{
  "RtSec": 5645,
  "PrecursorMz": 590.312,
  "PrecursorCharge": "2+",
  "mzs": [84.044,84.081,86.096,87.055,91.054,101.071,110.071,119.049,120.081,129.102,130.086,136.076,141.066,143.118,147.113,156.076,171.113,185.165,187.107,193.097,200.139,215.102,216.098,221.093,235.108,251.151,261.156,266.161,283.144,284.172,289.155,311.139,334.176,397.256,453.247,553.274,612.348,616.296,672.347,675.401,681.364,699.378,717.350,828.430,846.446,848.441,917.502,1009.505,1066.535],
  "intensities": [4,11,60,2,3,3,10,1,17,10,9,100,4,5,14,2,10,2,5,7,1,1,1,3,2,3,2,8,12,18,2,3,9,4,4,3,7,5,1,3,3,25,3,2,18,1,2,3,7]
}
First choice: LGYFSSQIHK (near certain)
Modifications: none; Backbone bonds with an ion: 8 of 9; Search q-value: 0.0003; Observed mass: 1178.609 Da; Order not shown by the fragments: S6-Q7
Identified fragments: 147.11 y(1); 284.17 y(2); 397.26 y(3); 612.35 y(5); 699.38 y(6); 846.45 y(7); 1009.51 y(8); 1066.54 y(9); 171.11 b(2); 334.18 b(3); 129.10 y(1)-H2O; 130.09 y(1)-NH3; 266.16 y(2)-H2O; 681.36 y(6)-H2O; 828.43 y(7)-H2O; 143.12 a(2); 193.10 internal-GY-CO; 216.10 internal-SQ; 221.09 internal-GY; 235.11 internal-FS; 251.15 internal-IH; 283.14 internal-YF-CO; 311.14 internal-YF; 84.04 imm(Q-NH3); 84.08 imm(K-NH3); 86.10 imm(L/I); 101.07 imm(Q); 110.07 imm(H); 120.08 imm(F); 136.08 imm(Y)

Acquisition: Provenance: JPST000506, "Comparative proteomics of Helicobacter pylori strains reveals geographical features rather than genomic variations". Sample conditions: organism: Helicobacter pylori. enzyme=trypsin.